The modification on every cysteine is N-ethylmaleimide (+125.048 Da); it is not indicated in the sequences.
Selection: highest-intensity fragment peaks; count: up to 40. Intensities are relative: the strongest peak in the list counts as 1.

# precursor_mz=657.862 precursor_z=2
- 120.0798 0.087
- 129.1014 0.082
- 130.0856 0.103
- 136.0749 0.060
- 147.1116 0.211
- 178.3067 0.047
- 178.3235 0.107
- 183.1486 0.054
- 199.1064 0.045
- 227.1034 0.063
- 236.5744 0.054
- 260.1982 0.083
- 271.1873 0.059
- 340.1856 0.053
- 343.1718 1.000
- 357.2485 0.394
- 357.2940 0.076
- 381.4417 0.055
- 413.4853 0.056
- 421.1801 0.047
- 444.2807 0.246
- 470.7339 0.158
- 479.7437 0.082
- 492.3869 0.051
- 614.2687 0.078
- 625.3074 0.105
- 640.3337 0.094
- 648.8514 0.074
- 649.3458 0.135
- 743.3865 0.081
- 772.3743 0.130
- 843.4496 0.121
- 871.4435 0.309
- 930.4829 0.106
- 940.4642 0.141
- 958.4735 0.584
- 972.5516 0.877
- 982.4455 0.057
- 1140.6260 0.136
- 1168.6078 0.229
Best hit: RADPAGGFVSPLK
Est. probability: 0.99
Modified residues: none
Formula: C59H95N17O17
Explained intensity: 81%
Precursor neutral mass: 1313.709 Da
Peak annotations:
m/z 120.08: imm F
m/z 129.10: y1-H2O
m/z 130.09: y1-NH3
m/z 147.11: y1
m/z 260.20: y2
m/z 343.17: b3
m/z 357.25: y3
m/z 444.28: y4
m/z 470.73: b10-H2O++
m/z 479.74: b10++
m/z 625.31: b7
m/z 648.85: prec-H2O++
m/z 649.35: prec-NH3++
m/z 772.37: b8
m/z 843.45: a9
m/z 871.44: b9
m/z 930.48: a10
m/z 940.46: b10-H2O
m/z 958.47: b10
m/z 972.55: y10
m/z 1168.61: b12

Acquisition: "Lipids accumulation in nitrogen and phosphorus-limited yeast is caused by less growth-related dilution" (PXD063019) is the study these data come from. The study covers Yarrowia lipolytica and Rhodotorula toruloides. Experimental condition: strain: IFO0880; material: cells; method: label-free data-dependent acquisition, Orbitrap Fusion Lumos. Enzymatic digestion was performed using trypsin. Precursors were fragmented using HCD.